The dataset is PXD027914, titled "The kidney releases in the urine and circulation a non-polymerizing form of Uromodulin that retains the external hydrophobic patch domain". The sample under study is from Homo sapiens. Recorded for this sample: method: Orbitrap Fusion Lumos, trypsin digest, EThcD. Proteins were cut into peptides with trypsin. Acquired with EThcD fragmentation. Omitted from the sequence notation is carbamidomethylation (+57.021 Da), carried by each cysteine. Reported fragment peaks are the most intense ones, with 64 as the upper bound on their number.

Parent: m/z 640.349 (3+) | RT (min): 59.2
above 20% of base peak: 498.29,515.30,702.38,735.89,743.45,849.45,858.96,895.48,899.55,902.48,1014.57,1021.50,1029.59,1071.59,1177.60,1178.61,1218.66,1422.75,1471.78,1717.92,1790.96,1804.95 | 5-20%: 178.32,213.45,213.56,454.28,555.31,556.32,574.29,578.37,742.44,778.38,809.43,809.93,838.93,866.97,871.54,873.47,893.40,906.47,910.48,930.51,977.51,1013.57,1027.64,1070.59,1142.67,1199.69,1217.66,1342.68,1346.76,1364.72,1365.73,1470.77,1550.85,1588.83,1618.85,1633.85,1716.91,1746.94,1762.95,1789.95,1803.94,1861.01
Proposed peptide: VSVFVPPRDGFFGNPRK (prob. 0.99)
Mods: none; Monoisotopic mass: 1918.0214 Da; Share of listed intensity explained: 75%; Bonds covered: 12 of 16; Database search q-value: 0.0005; Residues whose order the peaks leave open: V5-P7, N14-R16
What each peak is:
* 858.96 = z_15++
* 895.48 = c_16++
* 1218.66 = c_11
* 1471.78 = z_13+H
* 702.38 = z_6
* 1717.92 = z_15+H
* 899.55 = c_8
* 735.89 = z_13++
* 1422.75 = c_13
* 1021.50 = z_9
* 1071.59 = c_10
* 902.48 = z_16++
* 1804.95 = z_16+H
* 498.29 = z_4
* 849.45 = z_7
* 743.45 = c_7
* 1178.61 = z_10+H
* 1014.57 = c_9
* 1177.60 = z_10
* 1013.57 = c_9-H
* 1633.85 = y_14
* 1365.73 = c_12
* 1789.95 = c_16
* 1217.66 = c_11-H
* 906.47 = z_8
* 1070.59 = c_10-H
* 1618.85 = z_14+H
* 809.93 = z_14++ iso1
* 556.32 = z_5+H
* 1364.72 = c_12-H
* 1716.91 = z_15
* 1470.77 = z_13
* 809.43 = z_14++
* 1803.94 = z_16
* 742.44 = c_7-H
* 555.31 = z_5
* 866.97 = y_15++
* 910.48 = y_16++